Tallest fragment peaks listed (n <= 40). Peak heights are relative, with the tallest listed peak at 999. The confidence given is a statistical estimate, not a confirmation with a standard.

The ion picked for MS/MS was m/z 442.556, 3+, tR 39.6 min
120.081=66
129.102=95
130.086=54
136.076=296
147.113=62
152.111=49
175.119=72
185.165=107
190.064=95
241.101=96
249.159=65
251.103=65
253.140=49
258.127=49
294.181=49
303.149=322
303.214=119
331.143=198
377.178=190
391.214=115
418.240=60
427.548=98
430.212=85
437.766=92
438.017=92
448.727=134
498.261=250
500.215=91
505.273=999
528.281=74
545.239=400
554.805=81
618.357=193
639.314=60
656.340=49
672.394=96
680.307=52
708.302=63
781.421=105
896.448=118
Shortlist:
1. [Carbamidomethyl]-C[Carbamidomethyl]LVDYISDRK, fairly high, 90%
Modified residues: carbamidomethylation on the N-terminus and carbamidomethylation on C1
Chemical formula: C56H92N16O19S
Share of listed intensity explained: 74%
Cleavages seen: 9 of 9
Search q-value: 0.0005
Protein match: Condensin complex subunit capg-1 (capg-1, G5EFJ4)
Protein positions: 508-517
Organism: Caenorhabditis elegans
Observed mass: 1324.646 Da
Explained peaks: y4 = 505.27; b4 = 545.24; a2 = 303.15; Y immonium = 136.08; y8^2 = 498.26; b2 = 331.14; y5 = 618.36; y7^2 = 448.73; y2 = 303.21; y7 = 896.45; y6^2 = 391.21; y6 = 781.42; y1-18 = 129.10; a1 = 190.06; b3 = 430.21; y9^2 = 554.81; b5 = 708.30; y1 = 147.11; y3 = 418.24; y1-17 = 130.09; a5 = 680.31; y4^2 = 253.14; y2^2 = 152.11

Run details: The sample is from Caenorhabditis elegans. The sample: treatment: BS3 cross-linking; dose: 0.5 mM BS3; extract: in-gel trypsin digest of cross-linked bands. The proteins were cleaved with trypsin. Data acquired on Orbitrap Ascend.